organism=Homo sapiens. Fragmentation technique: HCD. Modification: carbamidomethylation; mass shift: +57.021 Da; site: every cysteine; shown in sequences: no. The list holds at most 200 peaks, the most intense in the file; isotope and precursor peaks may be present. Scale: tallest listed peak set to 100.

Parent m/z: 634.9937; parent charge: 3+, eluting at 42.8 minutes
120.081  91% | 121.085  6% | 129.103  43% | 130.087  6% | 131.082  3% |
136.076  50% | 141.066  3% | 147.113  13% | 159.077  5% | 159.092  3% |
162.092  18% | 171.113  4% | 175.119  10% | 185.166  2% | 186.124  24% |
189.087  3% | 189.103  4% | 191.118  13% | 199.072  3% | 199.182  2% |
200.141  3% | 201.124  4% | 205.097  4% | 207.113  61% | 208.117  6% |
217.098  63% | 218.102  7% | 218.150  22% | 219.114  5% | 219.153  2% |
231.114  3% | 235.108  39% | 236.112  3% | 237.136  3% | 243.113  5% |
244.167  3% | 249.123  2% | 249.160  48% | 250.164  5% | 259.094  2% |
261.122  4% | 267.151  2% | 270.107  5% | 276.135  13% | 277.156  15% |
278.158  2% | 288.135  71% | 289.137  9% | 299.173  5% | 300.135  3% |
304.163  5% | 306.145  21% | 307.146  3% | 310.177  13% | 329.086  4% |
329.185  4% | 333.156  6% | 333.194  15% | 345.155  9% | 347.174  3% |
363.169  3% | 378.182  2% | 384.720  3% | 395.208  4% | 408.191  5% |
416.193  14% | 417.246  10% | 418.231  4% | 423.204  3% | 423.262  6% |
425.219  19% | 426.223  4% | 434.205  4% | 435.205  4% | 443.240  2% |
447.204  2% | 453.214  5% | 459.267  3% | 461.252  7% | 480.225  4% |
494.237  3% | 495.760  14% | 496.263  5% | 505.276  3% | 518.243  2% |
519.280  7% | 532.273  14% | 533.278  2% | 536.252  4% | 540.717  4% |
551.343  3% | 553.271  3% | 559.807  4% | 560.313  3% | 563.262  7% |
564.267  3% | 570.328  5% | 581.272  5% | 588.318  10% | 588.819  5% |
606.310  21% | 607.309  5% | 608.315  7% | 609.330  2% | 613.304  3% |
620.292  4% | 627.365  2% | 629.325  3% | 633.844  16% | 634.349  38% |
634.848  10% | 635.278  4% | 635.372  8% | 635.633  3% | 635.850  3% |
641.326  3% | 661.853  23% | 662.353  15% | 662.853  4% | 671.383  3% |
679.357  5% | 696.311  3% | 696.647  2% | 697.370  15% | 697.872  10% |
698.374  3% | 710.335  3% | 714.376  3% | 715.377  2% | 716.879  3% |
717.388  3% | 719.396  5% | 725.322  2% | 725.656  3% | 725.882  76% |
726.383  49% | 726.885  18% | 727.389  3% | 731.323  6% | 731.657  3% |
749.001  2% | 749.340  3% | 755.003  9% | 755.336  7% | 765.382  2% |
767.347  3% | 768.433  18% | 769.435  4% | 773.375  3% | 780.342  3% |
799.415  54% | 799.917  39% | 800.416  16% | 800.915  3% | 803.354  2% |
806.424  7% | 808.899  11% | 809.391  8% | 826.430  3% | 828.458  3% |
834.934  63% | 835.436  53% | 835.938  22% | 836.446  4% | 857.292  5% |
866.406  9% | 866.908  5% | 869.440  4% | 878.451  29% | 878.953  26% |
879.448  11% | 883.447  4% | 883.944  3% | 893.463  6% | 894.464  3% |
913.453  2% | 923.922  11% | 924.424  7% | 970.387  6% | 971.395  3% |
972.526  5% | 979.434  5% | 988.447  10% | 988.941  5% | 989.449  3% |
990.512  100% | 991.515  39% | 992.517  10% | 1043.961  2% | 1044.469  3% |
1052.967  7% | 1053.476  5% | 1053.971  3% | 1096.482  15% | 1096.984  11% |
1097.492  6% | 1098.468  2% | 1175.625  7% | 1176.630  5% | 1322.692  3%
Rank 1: FSAFGAFGKPSSLSTAEAK
Estimated confidence: secure, 99%
Modifications: none
Measured neutral mass: 1901.959 Da
Order not shown by the fragments: A16-E17
Interpreted peaks: F immonium 120.081, F immonium 13C 121.085, y1-H2O 129.103, y1-NH3 130.087, SA-CO internal 131.082, SA-H2O internal 141.066, y1 147.113, SA internal 159.077, GK internal 186.124, ST internal 189.087, AF-CO internal 191.118, y2-H2O 200.141, y2-NH3 201.124, FG internal 205.097, a2 207.113, a2 13C 208.117, b2-H2O 217.098, b2-H2O 13C 218.102, y2 218.150, AF internal 219.114, y2 13C 219.153, b2 235.108, b2 13C 236.112, AFG internal 276.135, b3-H2O 288.135, b3-H2O 13C 289.137, b3 306.145, b3 13C 307.146, y3-H2O 329.185, GAFG internal 333.156, FGK internal 333.194, AFGA internal 347.174, SAFG internal 363.169, y8-NH3++ 395.208, y4 418.231, FGAF internal 423.204, a4 425.219, a4 13C 426.223, b4-H2O 435.205, b4 453.214, y10++ 495.760, y10++ 13C 496.263, y5 519.280, y16+++ 533.278, y11++ 559.807, y11++ 13C 560.313, b6-H2O 563.262, b6-H2O 13C 564.267, b6 581.272, y12++ 588.318, y12++ 13C 588.819, y6 606.310, y6 13C 607.309, y13++ 661.853, y13++ 13C 662.353, y13++ 13C2 662.853, y14++ 697.370, y14++ 13C 697.872, y14++ 13C2 698.374, b7-H2O 710.335, y15-H2O++ 716.879, y7 719.396, y15++ 725.882, y15++ 13C 726.383, y15++ 13C2 726.885, y15++ 13C3 727.389, b8-H2O 767.347, y16++ 799.415, y16++ 13C 799.917, y16++ 13C2 800.416, y16++ 13C3 800.915, y8 806.424, y17++ 834.934, y17++ 13C 835.436, y17++ 13C2 835.938, y17++ 13C3 836.446, y18-H2O++ 869.440, y18++ 878.451, y18++ 13C 878.953, y18++ 13C2 879.448, y9 893.463, y9 13C 894.464, b9 913.453, y10 990.512, y10 13C 991.515, y10 13C2 992.517, y12 1175.625, y12 13C 1176.630, y13 1322.692